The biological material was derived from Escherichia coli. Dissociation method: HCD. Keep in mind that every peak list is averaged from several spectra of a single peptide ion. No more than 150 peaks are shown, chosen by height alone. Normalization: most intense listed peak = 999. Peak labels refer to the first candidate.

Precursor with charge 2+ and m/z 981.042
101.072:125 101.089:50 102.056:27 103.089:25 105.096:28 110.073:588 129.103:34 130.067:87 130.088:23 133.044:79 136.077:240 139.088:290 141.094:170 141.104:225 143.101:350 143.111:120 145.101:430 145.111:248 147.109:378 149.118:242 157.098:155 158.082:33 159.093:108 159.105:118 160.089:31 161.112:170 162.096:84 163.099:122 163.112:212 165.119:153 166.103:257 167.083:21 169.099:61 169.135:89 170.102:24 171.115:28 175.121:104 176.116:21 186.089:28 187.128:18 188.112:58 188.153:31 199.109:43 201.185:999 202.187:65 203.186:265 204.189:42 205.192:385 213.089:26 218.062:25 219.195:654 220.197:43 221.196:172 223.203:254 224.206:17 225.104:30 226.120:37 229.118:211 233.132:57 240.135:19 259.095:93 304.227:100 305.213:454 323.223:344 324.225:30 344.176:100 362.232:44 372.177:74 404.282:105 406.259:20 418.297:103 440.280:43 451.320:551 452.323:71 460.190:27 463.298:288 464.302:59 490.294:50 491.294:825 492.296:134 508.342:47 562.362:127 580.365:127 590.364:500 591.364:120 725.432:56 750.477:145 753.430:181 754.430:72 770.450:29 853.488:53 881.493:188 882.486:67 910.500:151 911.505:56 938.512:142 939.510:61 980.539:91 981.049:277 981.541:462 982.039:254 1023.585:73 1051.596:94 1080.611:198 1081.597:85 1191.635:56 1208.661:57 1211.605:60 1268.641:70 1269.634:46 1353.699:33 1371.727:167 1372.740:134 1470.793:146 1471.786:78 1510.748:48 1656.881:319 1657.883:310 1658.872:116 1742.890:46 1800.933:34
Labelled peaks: imm Q at 101.072; imm E at 102.056; imm C(cam) at 133.044; imm Y at 136.077; imm W at 159.093; intact tag at 305.213; y1 at 451.320; y1 M+1 at 452.323; internal-C(cam)GLE at 460.190; a1 at 463.298; a1 M+1 at 464.302; b1 at 491.294; b1 M+1 at 492.296; a2 at 562.362; y2 at 580.365; b2 at 590.364; b2 M+1 at 591.364; a3 at 725.432; y4 at 750.477; b3 at 753.430; b3 M+1 at 754.430; a4 at 853.488; b4 at 881.493; b4 M+1 at 882.486; y5 at 910.500; y5 M+1 at 911.505; b5 at 938.512; b5 M+1 at 939.510; p^2 at 981.049; p^2 M+1 at 981.541; p^2 M+2 at 982.039; y6 at 1023.585; b6 at 1051.596; y7 at 1080.611; y7 M+1 at 1081.597; y8-NH3 at 1191.635; y8 at 1208.661; b7 at 1211.605; b8 at 1268.641; b8 M+1 at 1269.634; y9-H2O at 1353.699; y9 at 1371.727; y9 M+1 at 1372.740; y10 at 1470.793; y10 M+1 at 1471.786; b10 at 1510.748
Peptide candidates:
1. (itraq8)-WVYQGLC(cam)GLEK(itraq8) - almost certain
Monoisotopic mass: 1960.0702 Da
Share of listed intensity explained: 41%
Backbone bonds with an ion: 10 of 10
Protein: Anaerobic glycerol-3-phosphate dehydrogenase subunit A (glpA, P0A9C0)
Protein positions: 526-536
Taxon: Escherichia coli